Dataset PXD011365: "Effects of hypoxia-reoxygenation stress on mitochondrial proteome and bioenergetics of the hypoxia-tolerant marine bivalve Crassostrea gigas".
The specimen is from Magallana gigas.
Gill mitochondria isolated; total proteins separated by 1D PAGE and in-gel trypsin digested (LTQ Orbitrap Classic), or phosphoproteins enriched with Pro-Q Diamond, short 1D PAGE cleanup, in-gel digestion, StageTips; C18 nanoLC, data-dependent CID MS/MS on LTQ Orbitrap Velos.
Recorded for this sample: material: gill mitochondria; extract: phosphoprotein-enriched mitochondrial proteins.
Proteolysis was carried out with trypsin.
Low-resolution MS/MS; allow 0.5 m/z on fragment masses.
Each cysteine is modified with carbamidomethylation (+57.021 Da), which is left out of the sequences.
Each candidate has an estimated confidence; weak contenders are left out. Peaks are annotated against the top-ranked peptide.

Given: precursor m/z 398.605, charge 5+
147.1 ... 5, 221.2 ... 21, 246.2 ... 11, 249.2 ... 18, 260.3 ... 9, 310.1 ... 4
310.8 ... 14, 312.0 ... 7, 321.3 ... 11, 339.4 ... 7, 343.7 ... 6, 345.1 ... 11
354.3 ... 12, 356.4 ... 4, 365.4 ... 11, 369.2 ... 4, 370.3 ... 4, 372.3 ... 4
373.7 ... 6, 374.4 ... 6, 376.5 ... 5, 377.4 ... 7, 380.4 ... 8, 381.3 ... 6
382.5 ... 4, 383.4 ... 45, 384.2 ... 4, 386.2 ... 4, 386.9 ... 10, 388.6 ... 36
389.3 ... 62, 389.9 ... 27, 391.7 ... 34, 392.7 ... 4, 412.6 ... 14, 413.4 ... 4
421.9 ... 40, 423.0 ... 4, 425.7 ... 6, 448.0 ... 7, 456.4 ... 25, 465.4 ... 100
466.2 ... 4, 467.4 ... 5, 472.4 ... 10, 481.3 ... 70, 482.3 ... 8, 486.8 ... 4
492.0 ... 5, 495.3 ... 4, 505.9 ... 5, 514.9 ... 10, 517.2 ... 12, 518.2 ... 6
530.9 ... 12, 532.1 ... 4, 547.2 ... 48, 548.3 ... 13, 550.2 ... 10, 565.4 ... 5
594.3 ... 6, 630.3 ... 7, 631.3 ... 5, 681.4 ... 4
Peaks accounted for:
147.1	y1
310.8	y8^3
345.1	b3
365.4	y6^2
421.9	y7^2
456.4	y8-18^2
465.4	y8^2
472.4	b8-18^2 or y12-18^3
481.3	b8^2
514.9	y9^2
530.9	b9^2
Interpretation: TDKPDLYQVSISDDHKK, probability 99%
Mods: none
Molecular formula: C86H137N23O31
Calculated mass: 1987.9851 Da
Share of listed intensity explained: 35%
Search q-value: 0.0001
Stretches of unproven order: T1-K3, P4-Q8, S12-K16